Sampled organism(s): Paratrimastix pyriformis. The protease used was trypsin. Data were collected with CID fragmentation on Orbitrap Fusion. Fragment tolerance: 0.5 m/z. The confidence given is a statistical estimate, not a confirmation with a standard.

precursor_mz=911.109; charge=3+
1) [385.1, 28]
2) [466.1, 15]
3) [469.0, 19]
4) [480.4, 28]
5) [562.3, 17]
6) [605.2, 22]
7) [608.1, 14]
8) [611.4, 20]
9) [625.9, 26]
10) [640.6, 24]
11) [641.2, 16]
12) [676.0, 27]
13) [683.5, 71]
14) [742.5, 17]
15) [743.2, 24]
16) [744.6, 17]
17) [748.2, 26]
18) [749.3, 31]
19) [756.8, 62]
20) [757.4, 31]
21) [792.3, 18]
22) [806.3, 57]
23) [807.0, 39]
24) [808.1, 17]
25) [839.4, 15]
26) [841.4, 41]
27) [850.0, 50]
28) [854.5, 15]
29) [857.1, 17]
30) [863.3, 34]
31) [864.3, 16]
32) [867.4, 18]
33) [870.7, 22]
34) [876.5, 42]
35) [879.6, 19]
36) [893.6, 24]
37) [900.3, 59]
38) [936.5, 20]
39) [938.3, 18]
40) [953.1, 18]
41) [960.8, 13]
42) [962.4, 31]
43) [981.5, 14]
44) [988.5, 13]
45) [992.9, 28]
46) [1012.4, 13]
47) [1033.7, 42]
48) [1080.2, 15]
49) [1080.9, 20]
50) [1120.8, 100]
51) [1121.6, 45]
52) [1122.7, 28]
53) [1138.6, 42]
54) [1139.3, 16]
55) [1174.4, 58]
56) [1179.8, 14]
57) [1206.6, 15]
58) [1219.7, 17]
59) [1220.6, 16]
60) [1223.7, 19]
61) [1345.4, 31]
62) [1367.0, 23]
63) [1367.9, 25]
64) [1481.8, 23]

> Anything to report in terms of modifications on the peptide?
Yes, it bears a TMT 6/10/11-plex tag on the N-terminus and carbamidomethylation on C3.

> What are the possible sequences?
[+229.1629]-FLC[+57.0215]GDHYQDFVSAVDEMLTVR
Estimated probability: 99%

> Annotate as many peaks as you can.
  863.3 y7
  962.4 y8
  1033.7 y9
  1219.7 y11
  1481.8 y13
  480.4 b6^2
  625.9 b8^2
  683.5 b9^2
  756.8 b10^2
  806.3 b11^2
  850.0 b12^2
  992.9 b15^2
  876.5 b13-18^2
  864.3 y7 isotope

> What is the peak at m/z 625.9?
The peak at m/z 625.9 is the ion b8^2, which here means the first 8 residues (FLCGDHYQ), charge 2+.